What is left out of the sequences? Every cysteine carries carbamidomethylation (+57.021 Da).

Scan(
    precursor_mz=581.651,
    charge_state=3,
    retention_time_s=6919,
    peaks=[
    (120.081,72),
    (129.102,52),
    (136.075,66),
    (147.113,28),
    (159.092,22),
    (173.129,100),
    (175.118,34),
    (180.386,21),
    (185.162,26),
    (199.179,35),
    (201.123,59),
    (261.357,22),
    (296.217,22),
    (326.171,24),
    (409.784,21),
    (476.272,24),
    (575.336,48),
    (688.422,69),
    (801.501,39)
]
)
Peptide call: SLSPLDEEAILVSLEK
ID confidence: probable, 90%
Mods: none | Chemical formula: C77H131N17O28 | Order taken from the database: S1-L2, S3-A9, S13-E15
Fragment annotation:
173.129  a_2
688.422  y_6
201.123  b_2
129.102  y_1-H2O
575.336  y_5
801.501  y_7
147.113  y_1
476.272  y_4
326.171  int. PLD

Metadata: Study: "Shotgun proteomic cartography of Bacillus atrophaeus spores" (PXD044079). Species: Bacillus atrophaeus ATCC 9372. Recorded for this sample: strain: ATCC 9372; material: spores; extract: SDS-PAGE single band, trypsin digest. The peptides result from digestion with trypsin. Run on Q Exactive HF.